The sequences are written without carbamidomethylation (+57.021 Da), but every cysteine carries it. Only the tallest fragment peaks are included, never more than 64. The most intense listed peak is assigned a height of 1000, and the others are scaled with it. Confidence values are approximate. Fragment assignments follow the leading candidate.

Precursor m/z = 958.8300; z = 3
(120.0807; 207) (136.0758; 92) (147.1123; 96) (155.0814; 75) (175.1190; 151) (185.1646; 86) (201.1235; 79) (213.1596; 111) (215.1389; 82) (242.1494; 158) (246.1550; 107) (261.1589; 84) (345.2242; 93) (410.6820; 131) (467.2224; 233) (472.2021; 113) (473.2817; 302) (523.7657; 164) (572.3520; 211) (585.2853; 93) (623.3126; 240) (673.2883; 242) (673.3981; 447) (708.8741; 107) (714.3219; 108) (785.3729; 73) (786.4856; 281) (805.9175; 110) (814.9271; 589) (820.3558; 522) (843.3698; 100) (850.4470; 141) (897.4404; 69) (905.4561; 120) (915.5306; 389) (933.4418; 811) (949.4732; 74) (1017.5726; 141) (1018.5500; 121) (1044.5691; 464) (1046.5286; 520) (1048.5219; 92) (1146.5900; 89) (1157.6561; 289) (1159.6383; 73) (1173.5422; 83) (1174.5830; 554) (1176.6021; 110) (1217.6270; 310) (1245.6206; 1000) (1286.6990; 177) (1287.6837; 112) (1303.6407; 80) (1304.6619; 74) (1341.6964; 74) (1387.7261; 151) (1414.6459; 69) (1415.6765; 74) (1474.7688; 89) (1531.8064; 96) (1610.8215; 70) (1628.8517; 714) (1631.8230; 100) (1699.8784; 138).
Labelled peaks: 175.1190: y1; 246.1550: y2; 345.2242: y3; 473.2817: y4; 572.3520: y5; 673.3981: y6; 786.4856: y7; 915.5306: y8; 1044.5691: y9; 1157.6561: y10; 1286.6990: y11; 1387.7261: y12; 1474.7688: y13; 1531.8064: y14; 1628.8517: y15; 814.9271: y15++; 1699.8784: y16; 850.4470: y16++; 673.2883: b6; 820.3558: b7; 410.6820: b7++; 933.4418: b8; 467.2224: b8++; 1046.5286: b9; 523.7657: b9++; 1174.5830: b10; 1245.6206: b11; 623.3126: b11++; 1610.8215: y15-H2O; 805.9175: y15-H2O++; 1018.5500: y19-H2O++; 1146.5900: a10; 1217.6270: a11; 155.0814: internal PG; 201.1235: internal TV; 215.1389: internal LT; 242.1494: internal LQ; 261.1589: internal FL; 472.2021: internal PGSTE; 585.2853: internal PGSTEL; 120.0807: immonium F
Ranked matches:
1. RGDESQFLLQAPGSTELEELTVQVAR selected as M+1: 0.90
Mods: none; Molecular formula: C123H201N35O44; Calculated monoisotopic mass: 2872.4567 Da; Intensity explained: 84%; Protein: Cilia- and flagella-associated protein 298 (CFAP298, P57076); Species: Homo sapiens; Order not shown by the fragments: R1-Q6

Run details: Source species: Homo sapiens. The enzyme used for digestion was trypsin. Fragmentation: HCD.